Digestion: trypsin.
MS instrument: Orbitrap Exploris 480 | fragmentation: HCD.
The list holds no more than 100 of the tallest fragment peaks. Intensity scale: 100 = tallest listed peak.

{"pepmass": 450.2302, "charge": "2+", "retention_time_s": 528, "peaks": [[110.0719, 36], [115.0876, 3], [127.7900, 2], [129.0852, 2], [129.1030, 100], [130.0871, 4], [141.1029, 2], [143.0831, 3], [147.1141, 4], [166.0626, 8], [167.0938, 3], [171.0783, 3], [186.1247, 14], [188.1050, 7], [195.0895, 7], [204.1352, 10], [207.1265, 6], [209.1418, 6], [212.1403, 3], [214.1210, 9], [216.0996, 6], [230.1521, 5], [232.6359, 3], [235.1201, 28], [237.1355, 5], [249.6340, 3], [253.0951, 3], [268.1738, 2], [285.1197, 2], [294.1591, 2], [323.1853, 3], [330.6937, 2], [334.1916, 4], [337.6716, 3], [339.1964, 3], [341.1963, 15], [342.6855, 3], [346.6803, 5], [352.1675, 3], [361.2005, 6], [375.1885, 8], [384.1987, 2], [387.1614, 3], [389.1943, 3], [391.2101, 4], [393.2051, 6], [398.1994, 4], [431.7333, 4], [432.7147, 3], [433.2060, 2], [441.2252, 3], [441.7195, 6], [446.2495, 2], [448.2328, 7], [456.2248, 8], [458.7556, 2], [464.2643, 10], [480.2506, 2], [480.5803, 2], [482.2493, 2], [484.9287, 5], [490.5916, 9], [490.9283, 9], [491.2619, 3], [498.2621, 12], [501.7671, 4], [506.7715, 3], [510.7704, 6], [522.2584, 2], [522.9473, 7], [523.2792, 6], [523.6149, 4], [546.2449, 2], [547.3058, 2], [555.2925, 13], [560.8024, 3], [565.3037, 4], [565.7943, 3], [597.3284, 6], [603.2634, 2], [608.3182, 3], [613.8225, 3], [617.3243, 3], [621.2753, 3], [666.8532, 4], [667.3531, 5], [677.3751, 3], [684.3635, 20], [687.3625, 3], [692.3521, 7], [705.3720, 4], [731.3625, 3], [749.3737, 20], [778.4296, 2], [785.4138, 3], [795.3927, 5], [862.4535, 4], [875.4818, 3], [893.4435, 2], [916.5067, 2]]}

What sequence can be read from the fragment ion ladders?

The precursor has m/z 450.2302 and charge 2+, which gives a neutral mass of 898.446 Da.

y series, C-terminal residue first, counted from water plus a proton (19.018):
y2 361.2005: +342.1827 = a mass that would fit R + W
y3 498.2621: +137.0616 = H
y4 597.3284: +99.0663 = V
y5 684.3635: +87.0351 = S
y6 785.4138: +101.0503 = T
How far from the last y ion to MH+? 114.04 = N

The steps fix NTSVH<gap 342.1827>, where a mass stands for residues that they leave open.

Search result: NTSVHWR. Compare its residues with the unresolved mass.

The gap of 342.1827 is WR, calculated 342.180.
Peptide mass: 898.441 Da (calculated).

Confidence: 99%
Interpreted peaks:
- 110.0719: imm. H
- 188.1050: a2
- 216.0996: b2
- 285.1197: b3-H2O
- 342.6855: y5++
- 361.2005: y2
- 384.1987: y6-H2O++
- 393.2051: y6++
- 441.2252: p-H2O++
- 441.7195: p-NH3++
- 480.2506: y3-H2O
- 498.2621: y3
- 597.3284: y4
- 684.3635: y5
- 785.4138: y6
Further peaks fit a co-eluting peptide: TKPHVNVGTIGHVDHGK, 4+, precursor 449.75. Ions: y1 147.1141, y2 204.1352, b2 230.1521, y3 341.1963, y4 456.2248, b4 464.2643, y5 555.2925, b6 677.3751, y6 692.3521, y7 749.3737